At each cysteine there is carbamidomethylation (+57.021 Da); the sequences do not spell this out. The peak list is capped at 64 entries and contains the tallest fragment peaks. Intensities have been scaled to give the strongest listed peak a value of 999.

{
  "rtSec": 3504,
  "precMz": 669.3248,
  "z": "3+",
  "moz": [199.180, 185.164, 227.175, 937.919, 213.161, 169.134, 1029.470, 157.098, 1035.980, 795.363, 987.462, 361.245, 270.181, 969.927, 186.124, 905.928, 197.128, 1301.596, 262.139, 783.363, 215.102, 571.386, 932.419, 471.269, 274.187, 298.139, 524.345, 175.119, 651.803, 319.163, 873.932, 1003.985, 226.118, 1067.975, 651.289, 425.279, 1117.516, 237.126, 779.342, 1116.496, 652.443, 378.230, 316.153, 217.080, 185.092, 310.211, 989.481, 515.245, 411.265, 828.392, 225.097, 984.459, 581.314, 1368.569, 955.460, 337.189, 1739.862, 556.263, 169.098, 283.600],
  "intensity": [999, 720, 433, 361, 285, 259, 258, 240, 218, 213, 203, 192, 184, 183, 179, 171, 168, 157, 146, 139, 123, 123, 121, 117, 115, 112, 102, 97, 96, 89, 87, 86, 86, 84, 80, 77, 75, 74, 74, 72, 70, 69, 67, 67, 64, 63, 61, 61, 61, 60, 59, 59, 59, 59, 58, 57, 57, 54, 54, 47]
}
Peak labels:
199.18 → a2+
227.18 → b2+
262.14 → y2+
319.16 → y3+
515.25 → y11++
651.29 → y15++
783.36 → y17++
795.36 → y9+
932.42 → y10+
937.92 → y20-H2O++
1029.47 → y11+
1116.50 → y12+
1301.60 → y15+
Best match: IIVDTYGGASPHGGGAFSGKD - 90%
Calculated monoisotopic mass: 2004.9541 Da
Precursor mass error: -0.8 ppm
Explained intensity: 36%
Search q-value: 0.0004
Taxon: Cupriavidus metallidurans
Cleavage: one end was not made by the enzyme

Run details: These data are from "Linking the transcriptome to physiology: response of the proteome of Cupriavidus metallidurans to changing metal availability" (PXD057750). This one is from Cupriavidus metallidurans CH34. The sample was digested using trypsin. Measured on Orbitrap Exploris 480 (HCD).